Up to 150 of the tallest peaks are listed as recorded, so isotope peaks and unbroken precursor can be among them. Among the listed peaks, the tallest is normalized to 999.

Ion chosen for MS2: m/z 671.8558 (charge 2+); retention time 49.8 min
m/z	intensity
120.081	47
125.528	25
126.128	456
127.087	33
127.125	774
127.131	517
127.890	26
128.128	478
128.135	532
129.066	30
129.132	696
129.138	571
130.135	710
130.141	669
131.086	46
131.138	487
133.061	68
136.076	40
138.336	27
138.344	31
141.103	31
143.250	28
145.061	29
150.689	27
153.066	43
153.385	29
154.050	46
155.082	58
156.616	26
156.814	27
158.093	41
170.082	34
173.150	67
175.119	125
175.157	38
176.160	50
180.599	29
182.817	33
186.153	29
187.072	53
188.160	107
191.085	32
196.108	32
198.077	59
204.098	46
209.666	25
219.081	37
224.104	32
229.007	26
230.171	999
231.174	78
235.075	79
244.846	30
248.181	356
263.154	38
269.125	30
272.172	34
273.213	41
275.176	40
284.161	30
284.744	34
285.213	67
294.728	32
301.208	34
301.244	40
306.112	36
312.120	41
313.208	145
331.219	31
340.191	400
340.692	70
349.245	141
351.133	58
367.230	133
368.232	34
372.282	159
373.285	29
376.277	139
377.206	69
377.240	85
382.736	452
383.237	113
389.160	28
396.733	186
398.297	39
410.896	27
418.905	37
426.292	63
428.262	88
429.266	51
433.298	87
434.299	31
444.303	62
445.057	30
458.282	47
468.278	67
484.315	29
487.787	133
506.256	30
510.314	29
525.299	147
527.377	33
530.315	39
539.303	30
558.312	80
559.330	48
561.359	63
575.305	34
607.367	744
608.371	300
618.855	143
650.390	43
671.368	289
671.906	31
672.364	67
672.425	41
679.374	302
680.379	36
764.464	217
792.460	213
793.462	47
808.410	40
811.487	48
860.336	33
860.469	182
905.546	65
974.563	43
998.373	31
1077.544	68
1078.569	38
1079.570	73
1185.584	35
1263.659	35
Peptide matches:
1. [TMT6plex]-HTGPGILSM[Oxidation]AN [highly likely]
2. [TMT6plex]-HTGPGLLSM[Oxidation]AN [less likely]
I/L variants: identical fragment masses.
Elemental formula: C54[13C]4H96N15[15N]O18S
Calculated monoisotopic mass: 1341.6914 Da
Matched intensity: 57%
Bonds covered: 9 of 10
Explained peaks for the leading candidate: 126.128: reporter ion, 127.125: reporter ion, 127.131: reporter ion, 128.128: reporter ion, 128.135: reporter ion, 129.132: reporter ion, 129.138: reporter ion, 130.135: reporter ion, 130.141: reporter ion, 131.138: reporter ion, 133.061: y1, 187.072: y2-17, 204.098: y2, 230.171: tag ion, 231.174: tag ion 13C, 306.112: internal SM[Oxidation]A, 340.191: b5^2, 340.692: b5^2 13C, 351.133: y3, 367.230: b1, 368.232: b1 13C, 396.733: b6^2, 468.278: b2, 487.787: b8-18^2, 525.299: b3, 679.374: b5, 680.379: b5 13C, 764.464: a6, 792.460: b6, 793.462: b6 13C, 905.546: b7, 974.563: b8-18

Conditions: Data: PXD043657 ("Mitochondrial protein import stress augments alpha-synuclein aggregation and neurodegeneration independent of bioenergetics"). Origin (species): Mus musculus. Sample conditions: material: spinal cord, Triton X-100 insoluble fraction; extract: 0.5% Triton X-100 insoluble fraction. Protease used: trypsin. Instrument of acquisition: Orbitrap Fusion Lumos.